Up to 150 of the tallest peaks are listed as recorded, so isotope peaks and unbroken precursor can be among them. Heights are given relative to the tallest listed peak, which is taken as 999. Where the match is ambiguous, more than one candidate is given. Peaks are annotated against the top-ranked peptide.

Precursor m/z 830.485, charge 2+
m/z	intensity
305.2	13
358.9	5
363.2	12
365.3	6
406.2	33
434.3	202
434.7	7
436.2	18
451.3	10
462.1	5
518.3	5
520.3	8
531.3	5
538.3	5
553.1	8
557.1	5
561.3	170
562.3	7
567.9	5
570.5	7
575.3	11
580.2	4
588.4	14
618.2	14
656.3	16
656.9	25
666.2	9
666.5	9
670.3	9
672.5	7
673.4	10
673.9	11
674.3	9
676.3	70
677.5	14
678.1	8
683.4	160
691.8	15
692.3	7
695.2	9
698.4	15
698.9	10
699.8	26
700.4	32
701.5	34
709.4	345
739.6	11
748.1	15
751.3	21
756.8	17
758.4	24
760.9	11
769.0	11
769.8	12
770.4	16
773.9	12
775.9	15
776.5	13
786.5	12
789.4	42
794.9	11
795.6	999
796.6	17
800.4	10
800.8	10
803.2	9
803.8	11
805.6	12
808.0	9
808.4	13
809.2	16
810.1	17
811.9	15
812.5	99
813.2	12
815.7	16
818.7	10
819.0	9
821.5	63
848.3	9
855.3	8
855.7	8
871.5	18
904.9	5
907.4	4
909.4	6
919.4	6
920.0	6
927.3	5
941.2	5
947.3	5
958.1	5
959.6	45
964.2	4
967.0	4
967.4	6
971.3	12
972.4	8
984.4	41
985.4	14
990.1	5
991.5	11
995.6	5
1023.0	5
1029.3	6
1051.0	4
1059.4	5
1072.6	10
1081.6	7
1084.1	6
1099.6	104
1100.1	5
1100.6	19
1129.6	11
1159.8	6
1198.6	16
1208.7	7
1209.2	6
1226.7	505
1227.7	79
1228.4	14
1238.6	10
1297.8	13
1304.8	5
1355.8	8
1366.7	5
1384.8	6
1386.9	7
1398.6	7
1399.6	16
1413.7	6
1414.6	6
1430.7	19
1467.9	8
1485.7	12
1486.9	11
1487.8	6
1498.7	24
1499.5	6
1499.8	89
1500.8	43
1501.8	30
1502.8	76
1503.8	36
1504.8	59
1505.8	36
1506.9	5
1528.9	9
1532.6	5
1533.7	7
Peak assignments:
y12: 1226.7
b1: 434.3
y5: 561.3
b4-H2O: 683.4
b8: 1099.6
y12 13C: 1227.7
y6: 676.3
precursor-H2O^2+: 821.5
y9: 959.6
y7: 789.4
b4: 701.5
a1: 406.2
b5: 758.4
y6 13C: 677.5
y5 13C: 562.3
Proposed peptides:
- (+304.21)-EPGLGLLDVVSTR [99%]
Elemental formula: C67[13C]7H127N17[15N]2O23
Intensity explained: 33%
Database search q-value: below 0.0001
Protein: Lipid II isoglutaminyl synthase (glutamine-hydrolyzing) subunit GatD (gatD, A0A291Q1I9)
Organism: Streptomyces formicae
Neutral mass: 1658.955 Da
Stretches of unproven order: P2-L4, V9-R13

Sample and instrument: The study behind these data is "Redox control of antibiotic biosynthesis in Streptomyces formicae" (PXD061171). The biological source of the sample is Streptomyces formicae. Experimental condition: material: whole-cell biomass; medium: SFM agar; time: 5 days growth. The proteins had been digested by trypsin. Recorded with CID fragmentation (instrument: Orbitrap Eclipse). Fragment masses are of low resolution, good to about 0.5 m/z.